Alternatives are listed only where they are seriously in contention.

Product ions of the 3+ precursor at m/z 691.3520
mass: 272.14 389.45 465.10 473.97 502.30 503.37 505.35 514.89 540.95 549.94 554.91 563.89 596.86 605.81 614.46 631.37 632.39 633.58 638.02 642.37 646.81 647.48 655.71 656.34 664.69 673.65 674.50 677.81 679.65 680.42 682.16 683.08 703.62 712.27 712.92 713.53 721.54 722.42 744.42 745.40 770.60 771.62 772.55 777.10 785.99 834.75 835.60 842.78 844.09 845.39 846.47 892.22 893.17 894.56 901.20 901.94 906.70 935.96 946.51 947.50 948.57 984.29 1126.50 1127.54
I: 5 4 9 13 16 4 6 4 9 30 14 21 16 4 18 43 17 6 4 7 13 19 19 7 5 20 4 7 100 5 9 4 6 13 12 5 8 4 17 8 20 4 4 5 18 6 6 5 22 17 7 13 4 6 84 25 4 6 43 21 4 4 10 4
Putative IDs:
- DGVNFNAAHTVTTIEINAGK (0.99)
Formula: C89H142N26O31 | Calculated monoisotopic mass: 2071.0334 Da | Error: +0.4 ppm | Backbone bonds with an ion: 11 of 19 | Order not fixed by the main ion series: D1-V3, H9-V11, I16-K20
Annotated peaks:
| m/z | ion |
|---|---|
| 272.14 | b3 |
| 473.97 | y9^2 |
| 502.30 | y5 |
| 503.37 | y5+i |
| 554.91 | b11-18^2 |
| 563.89 | b11^2 |
| 614.46 | b12^2 |
| 631.37 | y6 |
| 632.39 | y6+i |
| 642.37 | y12^2 |
| 677.81 | y13^2 |
| 713.53 | y14^2 |
| 721.54 | b14^2 |
| 744.42 | y7 |
| 745.40 | y7+i |
| 770.60 | y15^2 |
| 785.99 | b15^2 |
| 844.09 | y16^2 |
| 845.39 | y8 |
| 846.47 | y8+i |
| 901.20 | y17^2 |
| 946.51 | y9 |
| 947.50 | y9+i |
| 1126.50 | b11 |
| 1127.54 | b11+i |

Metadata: Organisms in this study: Bathymodiolus thermophilus and Bathymodiolus azoricus. Protease used: trypsin. Fragments were measured at unit resolution, so match them within 0.5 m/z.